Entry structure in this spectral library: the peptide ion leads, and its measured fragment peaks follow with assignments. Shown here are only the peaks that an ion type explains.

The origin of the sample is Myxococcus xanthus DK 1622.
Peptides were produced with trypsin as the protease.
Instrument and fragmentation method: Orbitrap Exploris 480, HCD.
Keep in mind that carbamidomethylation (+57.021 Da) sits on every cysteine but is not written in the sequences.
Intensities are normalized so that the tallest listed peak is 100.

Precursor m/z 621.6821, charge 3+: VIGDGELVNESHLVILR
288.203|11(y2+) 300.157|8(int. GEL) 359.121|7(int. GDGE) 401.289|15(y3+) 500.356|10(y4+) 540.813|15(y9++) 590.347|17(y10++) 613.442|9(y5+) 646.885|16(y11++) 739.923|20(y13++)
750.505|10(y6+) 797.439|12(y14++) 816.942|6(y15-H2O++) 817.433|13(y15-NH3++) 825.946|100(y15++) 837.540|16(y7+) 882.487|13(y16++) 966.575|10(y8+) 1080.616|45(y9+) 1179.685|26(y10+)
1250.605|7(b12+)
Reliability: high, 99%

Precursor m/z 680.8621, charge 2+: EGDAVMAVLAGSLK
284.089|23(b3-H2O+) 302.101|12(b3+) 355.123|32(b4-H2O+) 373.136|17(b4+) 404.250|11(y4+) 454.195|16(b5-H2O+) 475.290|13(y5+) 588.377|18(y6+) 687.438|21(y7+) 758.480|40(y8+)
889.519|100(y9+) 988.596|26(y10+)
Reliability: high, 99%

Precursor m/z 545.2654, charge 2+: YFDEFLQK
257.161|10(y2-H2O+) 258.145|17(y2-NH3+) 263.104|5(int. FD) 275.171|18(y2+) 283.144|100(a2+) 311.139|12(b2+) 388.255|12(y3+) 392.145|27(int. FDE) 426.163|5(b3+) 505.230|10(int. DEFL)
535.325|13(y4+) 664.367|17(y5+) 762.362|7(y6-NH3+) 779.394|97(y6+) 926.461|48(y7+)
Reliability: high, 99%

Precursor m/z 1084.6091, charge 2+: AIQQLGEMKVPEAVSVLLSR
257.125|12(int. QQ) 313.189|11(b3+) 370.211|6(int. IQQ) 375.232|4(y3+) 441.243|16(b4+) 488.321|4(y4+) 554.331|14(b5+) 611.359|5(b6+) 674.430|10(y6+) 706.403|4(y13-NH3++)
740.399|18(b7+) 844.528|8(y8+) 864.484|5(y16++) 871.441|15(b8+) 928.523|5(y17++) 984.049|8(y18-NH3++) 992.558|9(y18++) 999.536|8(b9+) 1070.621|100(y10+) 1076.102|19(precursor-NH3++)
1080.608|5(b10-H2O+) 1081.570|4(b10-NH3+) 1098.595|45(b10+) 1169.692|35(y11+) 1297.785|20(y12+) 1428.833|20(y13+) 1557.855|4(y14+) 1614.881|37(y15+) 1727.969|8(y16+)
Reliability: high, 99%